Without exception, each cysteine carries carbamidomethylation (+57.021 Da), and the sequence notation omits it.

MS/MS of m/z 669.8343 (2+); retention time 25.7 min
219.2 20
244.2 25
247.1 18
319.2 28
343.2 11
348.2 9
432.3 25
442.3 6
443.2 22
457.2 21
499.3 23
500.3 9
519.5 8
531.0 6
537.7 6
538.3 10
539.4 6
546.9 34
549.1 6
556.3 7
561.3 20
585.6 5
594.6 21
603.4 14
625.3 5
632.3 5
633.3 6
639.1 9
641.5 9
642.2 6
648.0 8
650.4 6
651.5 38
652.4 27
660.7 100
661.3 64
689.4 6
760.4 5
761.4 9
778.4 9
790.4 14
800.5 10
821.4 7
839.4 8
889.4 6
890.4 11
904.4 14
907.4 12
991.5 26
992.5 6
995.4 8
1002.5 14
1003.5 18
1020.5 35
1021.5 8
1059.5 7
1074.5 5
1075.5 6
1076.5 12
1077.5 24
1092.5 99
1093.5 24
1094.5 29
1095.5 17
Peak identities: y3 +GKD = 319.2 | y4 +L = 432.3 | y5 +E = 561.3 | y6 +Q = 689.4 | y7 +T = 790.4 | y8 +N = 904.4 | y9 +S = 991.5 | y10 +T = 1092.5 | y10^2 = 546.9 | b2 +FV = 247.1 | b3 +T = 348.2 | b6 +SNT = 650.4 | b7 +Q = 778.4 | b8 +E = 907.4 | b9 +L = 1020.5 | b10 +G = 1077.5 | b11^2 +K = 603.4 | y2-H2O = 244.2 | y10-H2O = 1074.5 | y10-NH3 = 1075.5 | b6-H2O = 632.3 | b6-NH3 = 633.3 | b7-H2O = 760.4 | b7-NH3 = 761.4 | b8-H2O = 889.4 | b8-NH3 = 890.4 | b9-H2O = 1002.5 | b9-NH3 = 1003.5 | b10-H2O = 1059.5 | a2 = 219.2 | parent-H2O^2 = 660.7 | b9 13C = 1021.5 | y10 13C = 1093.5
Potential peptides:
* FVTSNTQELGKD, very high
Formula: C57H91N15O22
Calculated mass: 1337.6463 Da
Error: +5.8 ppm
Matched intensity: 61%
Bonds covered: 10 of 11
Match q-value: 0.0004
Measured neutral mass: 1337.654 Da
Termini: one end was not made by the enzyme
Order not fixed by the main ion series: F1-V2

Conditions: Sample conditions: run type: standard; material: synthetic tryptic peptide pool. Note that the data were acquired on Orbitrap Fusion ETD with CID fragmentation. Fragment m/z values are accurate only to about 0.5. Origin: chemical peptide synthesis.